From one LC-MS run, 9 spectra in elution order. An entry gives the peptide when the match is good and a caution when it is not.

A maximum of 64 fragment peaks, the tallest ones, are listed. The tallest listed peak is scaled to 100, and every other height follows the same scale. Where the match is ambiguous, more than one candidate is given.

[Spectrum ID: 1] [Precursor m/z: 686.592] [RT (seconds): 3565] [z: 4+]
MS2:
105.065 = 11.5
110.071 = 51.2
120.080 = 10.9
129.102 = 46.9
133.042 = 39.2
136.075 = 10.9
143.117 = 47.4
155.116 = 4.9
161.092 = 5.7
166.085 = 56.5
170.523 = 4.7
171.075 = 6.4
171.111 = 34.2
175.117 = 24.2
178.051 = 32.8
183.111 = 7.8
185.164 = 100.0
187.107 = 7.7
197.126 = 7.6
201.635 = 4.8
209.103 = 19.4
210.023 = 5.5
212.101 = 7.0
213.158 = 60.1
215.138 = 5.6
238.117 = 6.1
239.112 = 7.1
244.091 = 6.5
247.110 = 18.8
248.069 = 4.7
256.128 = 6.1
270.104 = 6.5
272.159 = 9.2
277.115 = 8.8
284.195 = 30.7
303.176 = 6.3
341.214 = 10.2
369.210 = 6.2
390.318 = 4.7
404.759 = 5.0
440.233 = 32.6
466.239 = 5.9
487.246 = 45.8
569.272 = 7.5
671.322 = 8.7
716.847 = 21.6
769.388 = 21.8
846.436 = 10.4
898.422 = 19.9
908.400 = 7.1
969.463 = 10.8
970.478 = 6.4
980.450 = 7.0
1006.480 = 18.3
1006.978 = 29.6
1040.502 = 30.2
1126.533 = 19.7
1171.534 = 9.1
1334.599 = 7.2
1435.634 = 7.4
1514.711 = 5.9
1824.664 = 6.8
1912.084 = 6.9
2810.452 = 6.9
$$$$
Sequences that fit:
1) IVAVTSC[Carbamidomethyl]PTGIAHTYMAAESLEHAGR with an M+1 precursor (very likely, 90%)
Ions assigned: 175.117 is y(1), 303.176 is y(3), 440.233 is y(4), 569.272 is y(5), 769.388 is y(7), 898.422 is y(8), 969.463 is y(9), 1040.502 is y(10), 1171.534 is y(11), 1334.599 is y(12), 1435.634 is y(13), 1006.480 is y(19)^2, 671.322 is y(19)^3, 213.158 is b(2), 284.195 is b(3), 185.164 is a(2), 143.117 is VA-CO internal, 171.111 is VA internal, 209.103 is AH internal, 238.117 is PTG-H2O internal, 239.112 is HT internal, 248.069 is SC[Carbamidomethyl] internal, 256.128 is PTG internal, 272.159 is AVT internal, 369.210 is PTGI internal, 110.071 is immonium H, 133.042 is immonium C(cam), 136.075 is immonium Y, 1006.978 is y(19)^2 M+1

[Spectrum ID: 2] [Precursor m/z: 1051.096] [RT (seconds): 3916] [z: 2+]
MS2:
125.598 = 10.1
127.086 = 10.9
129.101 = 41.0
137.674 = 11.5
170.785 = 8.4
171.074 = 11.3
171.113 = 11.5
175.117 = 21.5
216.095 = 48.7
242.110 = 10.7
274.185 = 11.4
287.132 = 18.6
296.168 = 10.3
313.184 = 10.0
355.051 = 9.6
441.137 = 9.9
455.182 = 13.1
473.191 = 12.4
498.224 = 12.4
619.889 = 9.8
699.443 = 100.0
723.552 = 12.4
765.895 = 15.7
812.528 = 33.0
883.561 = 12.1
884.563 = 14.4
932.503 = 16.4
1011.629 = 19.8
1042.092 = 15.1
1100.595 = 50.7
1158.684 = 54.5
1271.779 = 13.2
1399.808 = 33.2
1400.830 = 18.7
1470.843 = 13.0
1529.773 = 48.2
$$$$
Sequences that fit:
1) GKQSQTAQLFQALPSKLVR with an M+1 precursor (very likely, 90%)
Ions assigned: 175.117 is y(1), 274.185 is y(2), 699.443 is y(6), 812.528 is y(7), 883.561 is y(8), 1011.629 is y(9), 1158.684 is y(10), 1271.779 is y(11), 1399.808 is y(12), 1470.843 is y(13), 296.168 is b(3)-H2O, 1042.092 is parent-NH3^2, 313.184 is AQL internal, 884.563 is y(8) M+1

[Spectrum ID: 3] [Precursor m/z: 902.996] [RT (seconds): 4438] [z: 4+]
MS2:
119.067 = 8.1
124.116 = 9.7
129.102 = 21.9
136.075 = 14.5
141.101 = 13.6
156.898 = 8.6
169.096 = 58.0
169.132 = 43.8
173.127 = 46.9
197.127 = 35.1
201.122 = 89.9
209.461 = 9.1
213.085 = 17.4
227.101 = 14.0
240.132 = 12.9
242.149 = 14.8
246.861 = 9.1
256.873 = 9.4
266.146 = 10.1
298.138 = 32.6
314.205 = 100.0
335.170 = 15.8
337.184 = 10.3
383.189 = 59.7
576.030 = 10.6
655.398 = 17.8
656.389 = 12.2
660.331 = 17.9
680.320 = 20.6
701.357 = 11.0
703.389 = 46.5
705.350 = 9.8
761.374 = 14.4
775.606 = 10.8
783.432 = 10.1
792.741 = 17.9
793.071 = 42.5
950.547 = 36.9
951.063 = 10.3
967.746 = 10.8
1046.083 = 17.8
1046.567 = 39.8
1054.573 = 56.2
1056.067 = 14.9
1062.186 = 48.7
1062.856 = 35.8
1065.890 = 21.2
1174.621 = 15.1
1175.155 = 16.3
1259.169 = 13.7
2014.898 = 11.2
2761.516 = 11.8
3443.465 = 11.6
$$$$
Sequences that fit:
1) SLLVPVADPEAPAPAAPPAVAPVLPGRPDADRPQVR with an M+2 precursor (toss-up, 60%)
Ions assigned: 655.398 is y(5), 1054.573 is y(20)^2, 703.389 is y(20)^3, 201.122 is b(2), 314.205 is b(3), 1046.083 is y(20)-NH3^2, 173.127 is a(2), 240.132 is APA internal, 242.149 is AVA internal, 266.146 is PAP internal, 298.138 is PEA internal, 337.184 is APAP internal, 383.189 is PVAD internal

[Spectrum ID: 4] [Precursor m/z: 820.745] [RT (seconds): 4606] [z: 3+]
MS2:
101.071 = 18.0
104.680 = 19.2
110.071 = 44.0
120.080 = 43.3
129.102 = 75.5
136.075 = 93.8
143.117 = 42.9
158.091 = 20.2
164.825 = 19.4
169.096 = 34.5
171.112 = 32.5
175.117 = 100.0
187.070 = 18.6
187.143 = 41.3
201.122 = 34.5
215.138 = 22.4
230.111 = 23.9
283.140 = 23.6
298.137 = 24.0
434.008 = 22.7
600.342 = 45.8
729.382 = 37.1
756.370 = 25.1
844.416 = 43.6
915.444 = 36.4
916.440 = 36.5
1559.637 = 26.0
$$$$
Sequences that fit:
1) GLEYDATVVVSPAEIADESPAGLR with an M+1 precursor (very likely, 90%)
Ions assigned: 175.117 is y(1), 600.342 is y(6), 729.382 is y(7), 844.416 is y(8), 915.444 is y(9), 171.112 is b(2), 158.091 is y(1)-NH3, 143.117 is a(2), 169.096 is PA internal, 187.070 is DA internal, 201.122 is TV internal, 298.137 is PAE internal, 136.075 is immonium Y, 916.440 is y(9) M+1

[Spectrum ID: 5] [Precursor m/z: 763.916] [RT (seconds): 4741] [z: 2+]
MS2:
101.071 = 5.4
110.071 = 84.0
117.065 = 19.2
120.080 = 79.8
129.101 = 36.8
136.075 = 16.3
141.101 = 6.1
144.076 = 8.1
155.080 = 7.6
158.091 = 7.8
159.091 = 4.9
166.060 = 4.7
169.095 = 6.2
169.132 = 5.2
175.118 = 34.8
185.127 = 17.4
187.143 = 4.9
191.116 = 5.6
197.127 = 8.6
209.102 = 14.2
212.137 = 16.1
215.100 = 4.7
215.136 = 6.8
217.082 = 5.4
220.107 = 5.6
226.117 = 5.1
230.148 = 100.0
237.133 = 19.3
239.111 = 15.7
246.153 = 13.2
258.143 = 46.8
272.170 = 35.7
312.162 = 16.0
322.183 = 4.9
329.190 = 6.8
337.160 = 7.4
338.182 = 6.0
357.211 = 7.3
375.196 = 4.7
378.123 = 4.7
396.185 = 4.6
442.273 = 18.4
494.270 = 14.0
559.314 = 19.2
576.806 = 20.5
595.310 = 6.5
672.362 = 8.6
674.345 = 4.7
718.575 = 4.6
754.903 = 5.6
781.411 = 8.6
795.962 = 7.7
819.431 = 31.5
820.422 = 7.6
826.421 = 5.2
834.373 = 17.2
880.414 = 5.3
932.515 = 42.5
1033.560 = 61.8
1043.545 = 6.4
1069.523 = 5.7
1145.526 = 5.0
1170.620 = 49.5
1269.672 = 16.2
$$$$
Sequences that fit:
1) [Carbamidomethyl]-SIVHTLFTEIGPR (likely, 70%)
Ions assigned: 175.118 is y(1), 272.170 is y(2), 329.190 is y(3), 442.273 is y(4), 672.362 is y(6), 819.431 is y(7), 932.515 is y(8), 1033.560 is y(9), 1170.620 is y(10), 258.143 is b(2), 357.211 is b(3), 494.270 is b(4), 595.310 is b(5), 158.091 is y(1)-NH3, 312.162 is y(3)-NH3, 576.806 is y(10)-H2O^2, 117.065 is a(1), 230.148 is a(2), 754.903 is parent-H2O^2, 155.080 is GP internal, 187.143 is TL-CO internal, 197.127 is TL-H2O internal, 215.136 is TL internal, 237.133 is VH internal, 239.111 is HT internal, 338.182 is VHT internal, 110.071 is immonium H, 120.080 is immonium F

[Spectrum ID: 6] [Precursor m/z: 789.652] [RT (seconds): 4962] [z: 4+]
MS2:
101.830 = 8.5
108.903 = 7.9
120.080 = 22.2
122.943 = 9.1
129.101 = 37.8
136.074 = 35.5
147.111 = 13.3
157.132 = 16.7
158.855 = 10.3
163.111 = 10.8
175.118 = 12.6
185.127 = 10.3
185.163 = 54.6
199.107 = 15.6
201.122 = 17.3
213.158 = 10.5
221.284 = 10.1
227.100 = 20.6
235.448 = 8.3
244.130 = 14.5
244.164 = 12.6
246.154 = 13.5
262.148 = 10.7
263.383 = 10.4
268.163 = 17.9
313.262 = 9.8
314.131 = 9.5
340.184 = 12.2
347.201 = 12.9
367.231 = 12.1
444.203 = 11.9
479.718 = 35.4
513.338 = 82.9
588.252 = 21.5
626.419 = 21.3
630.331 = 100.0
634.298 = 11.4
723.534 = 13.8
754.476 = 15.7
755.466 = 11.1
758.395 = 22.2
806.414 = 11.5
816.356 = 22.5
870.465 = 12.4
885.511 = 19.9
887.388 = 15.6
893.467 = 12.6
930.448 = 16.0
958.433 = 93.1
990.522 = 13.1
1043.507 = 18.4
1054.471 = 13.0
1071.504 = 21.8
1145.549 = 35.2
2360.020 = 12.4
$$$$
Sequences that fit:
1) RDMGQLDAAIVTLQSPELASNSVQPWTAR with an M+1 precursor (very likely, 90%)
Ions assigned: 175.118 is y(1), 246.154 is y(2), 347.201 is y(3), 630.331 is y(5), 758.395 is y(6), 1145.549 is y(10), 588.252 is b(5), 816.356 is b(7), 887.388 is b(8), 444.203 is b(8)^2, 958.433 is b(9), 479.718 is b(9)^2, 1071.504 is b(10), 1054.471 is b(10)-NH3, 314.131 is SPE internal, 340.184 is PEL internal

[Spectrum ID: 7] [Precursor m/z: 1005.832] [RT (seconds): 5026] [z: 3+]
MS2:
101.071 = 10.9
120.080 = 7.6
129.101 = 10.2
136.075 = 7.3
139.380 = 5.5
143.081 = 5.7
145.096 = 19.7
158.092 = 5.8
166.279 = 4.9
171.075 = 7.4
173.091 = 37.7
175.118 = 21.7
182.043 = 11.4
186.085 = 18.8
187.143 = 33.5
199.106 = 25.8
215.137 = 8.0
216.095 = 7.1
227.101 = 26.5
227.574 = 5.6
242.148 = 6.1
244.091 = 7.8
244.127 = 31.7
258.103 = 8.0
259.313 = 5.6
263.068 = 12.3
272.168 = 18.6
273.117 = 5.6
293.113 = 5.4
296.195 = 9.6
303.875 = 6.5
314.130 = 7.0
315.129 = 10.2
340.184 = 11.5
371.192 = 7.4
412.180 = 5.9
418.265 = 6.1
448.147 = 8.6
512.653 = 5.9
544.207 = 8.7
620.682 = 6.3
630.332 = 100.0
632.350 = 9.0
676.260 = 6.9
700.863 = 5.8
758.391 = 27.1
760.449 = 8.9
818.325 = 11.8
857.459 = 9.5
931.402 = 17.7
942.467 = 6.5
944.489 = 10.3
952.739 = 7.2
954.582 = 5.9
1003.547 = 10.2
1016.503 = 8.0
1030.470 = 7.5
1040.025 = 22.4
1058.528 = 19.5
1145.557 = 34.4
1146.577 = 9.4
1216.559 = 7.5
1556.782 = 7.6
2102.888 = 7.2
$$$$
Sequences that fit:
1) DM[Oxidation]GQLDAAIVTLQSPELASNSVQPWTAR with an M+1 precursor (near certain, 99%)
Ions assigned: 175.118 is y(1), 630.332 is y(5), 758.391 is y(6), 857.459 is y(7), 944.489 is y(8), 1058.528 is y(9), 1145.557 is y(10), 942.467 is y(17)^2, 263.068 is b(2), 448.147 is b(4), 676.260 is b(6), 818.325 is b(8), 931.402 is b(9), 1030.470 is b(10), 1556.782 is b(15), 158.092 is y(1)-NH3, 371.192 is y(6)-NH3^2, 544.207 is b(5)-NH3, 273.117 is ASN internal, 314.130 is SPE internal, 340.184 is PEL internal, 101.071 is immonium Q

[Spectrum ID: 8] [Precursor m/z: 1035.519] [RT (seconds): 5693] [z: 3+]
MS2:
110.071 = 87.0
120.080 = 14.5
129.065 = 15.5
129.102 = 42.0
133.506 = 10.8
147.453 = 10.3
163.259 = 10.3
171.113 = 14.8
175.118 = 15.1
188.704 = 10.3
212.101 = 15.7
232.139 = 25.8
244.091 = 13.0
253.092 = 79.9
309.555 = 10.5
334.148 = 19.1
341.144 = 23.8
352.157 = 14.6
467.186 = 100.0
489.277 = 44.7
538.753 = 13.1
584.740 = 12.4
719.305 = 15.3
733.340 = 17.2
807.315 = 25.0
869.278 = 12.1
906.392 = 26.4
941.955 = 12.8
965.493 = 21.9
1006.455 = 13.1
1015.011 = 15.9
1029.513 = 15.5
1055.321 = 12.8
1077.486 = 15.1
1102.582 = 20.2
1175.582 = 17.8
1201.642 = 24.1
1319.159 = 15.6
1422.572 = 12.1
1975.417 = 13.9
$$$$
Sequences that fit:
1) HDVDPNEVVAVGDEIEALVLQKEDKEGR with an M+1 precursor (very likely, 90%)
Ions assigned: 175.118 is y(1), 232.139 is y(2), 489.277 is y(4), 733.340 is y(6), 1102.582 is y(9), 1201.642 is y(10), 253.092 is b(2), 352.157 is b(3), 467.186 is b(4), 807.315 is b(7), 906.392 is b(8), 538.753 is b(10)^2, 334.148 is b(3)-H2O, 1029.513 is parent-NH3^3, 171.113 is VA internal, 212.101 is PN internal, 244.091 is NE internal, 341.144 is PNE internal, 110.071 is immonium H

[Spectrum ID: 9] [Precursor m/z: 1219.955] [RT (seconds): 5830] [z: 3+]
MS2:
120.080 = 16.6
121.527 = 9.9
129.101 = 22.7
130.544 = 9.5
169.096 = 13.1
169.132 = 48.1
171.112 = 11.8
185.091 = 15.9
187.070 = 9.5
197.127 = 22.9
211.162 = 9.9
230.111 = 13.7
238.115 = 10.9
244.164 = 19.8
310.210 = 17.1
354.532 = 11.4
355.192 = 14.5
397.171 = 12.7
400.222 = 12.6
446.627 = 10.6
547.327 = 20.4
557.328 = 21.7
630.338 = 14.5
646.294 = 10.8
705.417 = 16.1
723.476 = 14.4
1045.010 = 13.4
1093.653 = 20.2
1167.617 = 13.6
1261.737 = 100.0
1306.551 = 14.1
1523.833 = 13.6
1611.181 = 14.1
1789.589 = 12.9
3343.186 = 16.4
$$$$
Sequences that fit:
1) QTTTGETLSDDKSPVILESMDFPAPVIQVAIEPK with an M+1 precursor (toss-up, 60%)
Ions assigned: 244.164 is y(2), 557.328 is y(5), 1093.653 is y(10), 547.327 is y(10)^2, 1261.737 is y(12), 1523.833 is y(14), 230.111 is b(2), 129.101 is y(1)-H2O, 355.192 is y(3)-H2O, 310.210 is PVI internal, 120.080 is immonium F

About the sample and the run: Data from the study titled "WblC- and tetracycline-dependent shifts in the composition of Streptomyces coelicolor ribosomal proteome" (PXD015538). The origin of the sample is Streptomyces coelicolor A3(2). Recorded for this sample: strain: A3(2); material: 70S ribosome fraction; genotype: wild type; treatment: untreated. Proteolysis: trypsin. Spectra were acquired by HCD fragmentation; the instrument was Q Exactive.